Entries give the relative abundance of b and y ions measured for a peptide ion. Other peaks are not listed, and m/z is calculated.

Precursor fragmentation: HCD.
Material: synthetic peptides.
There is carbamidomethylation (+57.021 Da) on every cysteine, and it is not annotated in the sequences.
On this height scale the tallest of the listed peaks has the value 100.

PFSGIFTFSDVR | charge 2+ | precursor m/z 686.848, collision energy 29
175.119=6.1 <y1>
245.128=56.2 <b2>
274.187=75.7 <y2>
332.160=27.1 <b3>
389.182=31.1 <b4>
436.219=0.7 <y7^2+>
476.246=7.7 <y4>
502.266=27.5 <b5>
564.788=0.5 <y10^2+>
623.315=16.1 <y5>
638.322=2.6 <y11^2+>
649.334=9.9 <b6>
724.362=34.3 <y6>
750.382=3.2 <b7>
871.431=94.5 <y7>
897.451=1.1 <b8>
984.515=12.8 <y8>
1041.536=27.8 <y9>
1099.510=12.9 <b10>
1128.568=100.0 <y10>
1198.578=0.4 <b11>
1275.637=23.4 <y11>

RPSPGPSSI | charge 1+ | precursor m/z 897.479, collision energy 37
254.161=39.1 <b2>
403.219=40.5 <y4>
495.267=19.7 <b5>
557.293=100.0 <y6>
644.325=18.2 <y7>
741.378=20.4 <y8>
766.384=26.9 <b8>

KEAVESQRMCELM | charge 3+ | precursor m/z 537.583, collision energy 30
150.058=59.0 <y1>
258.145=3.0 <b2>
263.142=8.9 <y2>
322.666=0.5 <b6^2+>
329.182=3.1 <b3>
392.185=1.0 <y3>
428.250=5.6 <b4>
464.746=4.8 <b8^2+>
530.266=9.5 <b9^2+>
557.293=4.3 <b5>
610.282=20.4 <b10^2+>
644.325=1.0 <b6>
674.803=100.0 <b11^2+>
731.345=34.7 <b12^2+>
772.384=0.6 <b7>
928.485=0.5 <b8>
1348.598=0.9 <b11>

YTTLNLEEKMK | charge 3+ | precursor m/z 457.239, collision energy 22
147.113=8.9 <y1>
265.118=19.3 <b2>
268.149=1.4 <y4^2+>
278.153=1.3 <y2>
332.670=1.2 <y5^2+>
389.212=2.2 <y6^2+>
406.248=1.4 <y3>
446.234=8.7 <y7^2+>
479.250=0.8 <b4>
502.776=13.4 <y8^2+>
535.291=7.9 <y4>
553.300=100.0 <y9^2+>
593.293=3.3 <b5>
603.824=68.4 <y10^2+>
664.333=7.6 <y5>
706.377=1.1 <b6>
777.417=4.8 <y6>
891.460=9.5 <y7>
1004.544=1.4 <y8>

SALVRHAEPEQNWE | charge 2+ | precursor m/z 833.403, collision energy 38
148.060=5.7 <y1>
159.076=11.9 <b2>
272.160=14.6 <b3>
334.140=6.3 <y2>
368.217=4.9 <b7^2+>
371.229=3.8 <b4>
432.738=16.1 <b8^2+>
481.264=10.5 <b9^2+>
527.330=26.0 <b5>
545.786=13.0 <b10^2+>
609.815=5.1 <b11^2+>
664.389=16.9 <b6>
666.836=6.5 <b12^2+>
735.426=22.3 <b7>
802.337=5.8 <y6>
864.469=100.0 <b8>
1090.564=31.4 <b10>
1218.623=11.0 <b11>
1332.666=11.4 <b12>

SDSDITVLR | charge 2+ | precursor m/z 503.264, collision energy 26
175.119=7.8 <y1>
203.066=56.3 <b2>
288.203=11.8 <y2>
290.098=10.1 <b3>
301.205=2.8 <y5^2+>
358.719=0.4 <y6^2+>
387.271=18.1 <y3>
402.235=3.7 <y7^2+>
405.125=28.1 <b4>
459.748=0.7 <y8^2+>
488.319=100.0 <y4>
518.209=9.2 <b5>
601.403=42.9 <y5>
619.257=2.2 <b6>
716.430=32.2 <y6>
718.325=1.0 <b7>
803.462=90.5 <y7>
831.409=0.4 <b8>
918.489=6.8 <y8>

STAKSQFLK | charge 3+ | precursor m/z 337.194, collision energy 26
147.113=64.5 <y1>
189.087=17.4 <b2>
260.197=19.6 <y2>
375.729=26.0 <y6^2+>
411.248=39.8 <y7^2+>
461.771=20.2 <y8^2+>
535.324=7.1 <y4>
622.356=100.0 <y5>
750.451=24.9 <y6>

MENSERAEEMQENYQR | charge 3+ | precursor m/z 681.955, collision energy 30
175.119=4.3 <y1>
261.090=15.3 <b2>
466.241=4.2 <y3>
580.284=15.2 <y4>
709.326=27.2 <y5>
727.328=3.8 <y11^2+>
791.849=8.1 <y12^2+>
835.365=20.3 <y13^2+>
837.385=20.4 <y6>
892.387=100.0 <y14^2+>
947.389=4.8 <b8>
956.908=57.9 <y15^2+>
968.425=8.2 <y7>
1076.431=16.2 <b9>
1097.468=3.7 <y8>

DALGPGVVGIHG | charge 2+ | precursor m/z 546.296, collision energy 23
187.071=34.6 <b2>
213.098=4.4 <y2>
300.155=40.2 <b3>
326.182=1.5 <y3>
357.177=46.9 <b4>
368.211=60.0 <y8^2+>
383.204=14.4 <y4>
396.722=39.5 <y9^2+>
453.264=57.1 <y10^2+>
454.230=1.5 <b5>
482.272=24.2 <y5>
488.782=2.7 <y11^2+>
508.780=1.0 <b11^2+>
511.251=2.0 <b6>
581.341=4.7 <y6>
610.320=6.5 <b7>
638.362=7.4 <y7>
709.388=3.9 <b8>
735.415=79.9 <y8>
792.436=100.0 <y9>
879.493=0.8 <b10>
905.520=8.9 <y10>

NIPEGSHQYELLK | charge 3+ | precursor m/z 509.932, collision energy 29
147.113=6.4 <y1>
187.144=1.0 <y3^2+>
228.134=9.2 <b2>
260.197=4.8 <y2>
373.281=1.9 <y3>
465.756=1.0 <y7^2+>
502.324=1.0 <y4>
509.272=2.3 <y8^2+>
537.783=7.3 <y9^2+>
598.283=0.2 <b6>
602.304=6.9 <y10^2+>
650.830=100.0 <y11^2+>
665.387=2.6 <y5>
707.372=0.2 <y12^2+>
793.445=2.3 <y6>
930.504=1.9 <y7>
1017.536=0.8 <y8>
1074.558=4.9 <y9>
1203.600=1.4 <y10>

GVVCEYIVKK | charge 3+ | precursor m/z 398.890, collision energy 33
147.113=90.0 <y1>
157.097=57.0 <b2>
256.166=5.2 <b3>
275.208=100.0 <y2>
374.276=78.9 <y3>
470.252=61.1 <y7^2+>
487.360=43.0 <y4>
519.786=7.4 <y8^2+>
650.424=63.2 <y5>
779.466=61.9 <y6>
939.497=60.0 <y7>